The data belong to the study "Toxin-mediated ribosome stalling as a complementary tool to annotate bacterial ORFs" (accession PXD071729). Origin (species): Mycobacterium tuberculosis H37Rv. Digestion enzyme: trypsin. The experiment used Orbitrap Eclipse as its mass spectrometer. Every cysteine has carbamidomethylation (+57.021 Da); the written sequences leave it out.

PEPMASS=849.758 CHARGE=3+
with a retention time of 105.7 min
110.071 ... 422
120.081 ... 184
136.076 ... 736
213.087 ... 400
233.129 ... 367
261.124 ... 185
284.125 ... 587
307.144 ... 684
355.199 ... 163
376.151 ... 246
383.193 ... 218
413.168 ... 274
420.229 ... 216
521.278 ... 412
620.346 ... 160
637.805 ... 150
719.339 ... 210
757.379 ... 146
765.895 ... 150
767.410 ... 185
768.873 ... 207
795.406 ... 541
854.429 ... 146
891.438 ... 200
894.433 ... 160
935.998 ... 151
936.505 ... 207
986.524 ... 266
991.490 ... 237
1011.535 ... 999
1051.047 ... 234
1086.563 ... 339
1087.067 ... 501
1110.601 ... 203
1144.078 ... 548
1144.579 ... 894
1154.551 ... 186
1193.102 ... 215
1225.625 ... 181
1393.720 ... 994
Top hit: YPDAETVQLHPADVPFFVTLCK - 0.99
Modifications: only the fixed ones; Molecular formula: C118H175N27O34S; Calculated mass: 2546.2515 Da; Explained intensity: 91%; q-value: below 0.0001; Source protein: Probable fatty acid synthase Fas (Fatty acid synthetase) (fas, P95029); Protein positions: 816-837; Order not shown by the fragments: V7-L9, P11-A12, P15-F16, C21-K22
Peak annotations: y8 (1011.535); y12 (1393.720); y20++ 13C (1144.579); imm Y (136.076); y2 (307.144); internal PDA (284.125); y20++ (1144.078); y21+++ (795.406); y19++ 13C (1087.067); imm H (110.071); y4 (521.278); internal PD (213.087); a2 (233.129); y19++ (1086.563); internal PDAE (413.168); y17++ (986.524); b3 (376.151); y18++ (1051.047); internal PADV (383.193); y3 (420.229); b13++ (719.339); b14++ (768.873); y16++ 13C (936.505); y9 (1110.601); b10 (1154.551); y6 (767.410); b2 (261.124); imm F (120.081); y10 (1225.625); y5 (620.346); y16++ (935.998); y13++ (765.895); y13-NH3++ (757.379)